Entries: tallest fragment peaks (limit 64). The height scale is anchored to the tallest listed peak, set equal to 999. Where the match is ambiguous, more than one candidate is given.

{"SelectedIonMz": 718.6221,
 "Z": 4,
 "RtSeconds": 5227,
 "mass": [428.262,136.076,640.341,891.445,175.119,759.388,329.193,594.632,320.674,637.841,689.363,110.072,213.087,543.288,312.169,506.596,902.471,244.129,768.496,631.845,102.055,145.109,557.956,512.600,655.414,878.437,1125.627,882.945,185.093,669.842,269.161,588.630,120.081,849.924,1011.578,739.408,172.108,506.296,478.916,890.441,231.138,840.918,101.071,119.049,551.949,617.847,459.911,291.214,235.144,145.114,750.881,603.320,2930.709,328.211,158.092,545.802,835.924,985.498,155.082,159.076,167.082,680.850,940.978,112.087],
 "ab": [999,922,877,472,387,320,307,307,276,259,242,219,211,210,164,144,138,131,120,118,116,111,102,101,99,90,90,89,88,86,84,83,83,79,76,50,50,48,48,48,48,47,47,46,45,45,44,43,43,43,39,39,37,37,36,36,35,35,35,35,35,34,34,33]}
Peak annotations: 175.119 is y(1), 329.193 is y(3), 428.262 is y(4), 543.288 is y(5), 640.341 is y(6), 320.674 is y(6) 2+, 739.408 is y(7), 902.471 is y(8), 655.414 is b(3), 328.211 is b(3) 2+, 768.496 is b(4), 1011.578 is b(6), 506.296 is b(6) 2+, 1125.627 is b(7), 631.845 is b(8) 2+, 689.363 is b(9) 2+, 459.911 is b(9) 3+, 478.916 is b(10) 3+, 512.600 is b(11) 3+, 849.924 is b(12) 2+, 985.498 is b(15) 2+, 158.092 is y(1)-NH3, 312.169 is y(3)-NH3, 680.850 is b(9)-NH3 2+, 759.388 is b(11)-H2O 2+, 840.918 is b(12)-H2O 2+, 891.445 is b(13)-H2O 2+, 940.978 is b(14)-H2O 2+, 155.082 is PG internal, 159.076 is GT internal, 185.093 is PD-CO internal, 213.087 is PD internal, 101.071 is immonium Q, 110.072 is immonium H, 112.087 is immonium R-NH3, 136.076 is immonium Y, 145.109 is tag ion
Top hit: [iTRAQ4plex]-K[iTRAQ4plex]THIQDNHDGTYTVAYVPDVPGR
ID confidence: 99%
Other contenders: n/a
Modified residues: an iTRAQ 4-plex tag on the N-terminus and an iTRAQ 4-plex tag on K1
Elemental formula: C121[13C]6H195N35[15N]2O39
Calculated mass: 2870.4555 Da
Share of listed intensity explained: 77%
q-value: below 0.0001
Protein match: Filamin-A (Flna, Q8BTM8)
Position in protein: 1593-1615

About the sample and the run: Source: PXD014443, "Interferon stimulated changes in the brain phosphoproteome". Sample origin: Mus musculus. Recorded for this sample: material: primary astrocytes; extract: singly phosphorylated peptides; fraction: 2. Enzymatic digestion was performed using trypsin. The instrument in this experiment was Q Exactive.